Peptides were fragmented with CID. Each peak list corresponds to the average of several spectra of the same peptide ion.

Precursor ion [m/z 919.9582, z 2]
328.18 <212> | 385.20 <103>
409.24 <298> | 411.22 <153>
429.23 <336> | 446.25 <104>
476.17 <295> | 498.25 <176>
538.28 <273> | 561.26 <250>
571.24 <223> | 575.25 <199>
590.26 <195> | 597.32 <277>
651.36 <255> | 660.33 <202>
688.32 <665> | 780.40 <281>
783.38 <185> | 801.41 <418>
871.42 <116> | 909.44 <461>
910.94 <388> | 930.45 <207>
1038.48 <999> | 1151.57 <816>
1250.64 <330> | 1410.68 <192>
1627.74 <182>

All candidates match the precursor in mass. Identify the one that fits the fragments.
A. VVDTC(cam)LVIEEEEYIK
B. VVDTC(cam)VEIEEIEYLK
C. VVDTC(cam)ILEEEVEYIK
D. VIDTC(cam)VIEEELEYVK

The peptide is VIDTC(cam)VIEEELEYVK (D). Matching b and y ions: 3 for A, 1 for B, 9 for C and 14 for D.

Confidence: 0.99
Peak labels: y8 (1038.48), y9 (1151.57), b6 (688.32), y7 (909.44), b7 (801.41), parent-18^2 (910.94), b4 (429.23), y10 (1250.64), y3 (409.24), internal DTC(cam)V (476.17), y6 (780.40), y4 (538.28), y5 (651.36), b5-18 (571.24), b3 (328.18), b8 (930.45), a6 (660.33), y11 (1410.68), b4-18 (411.22)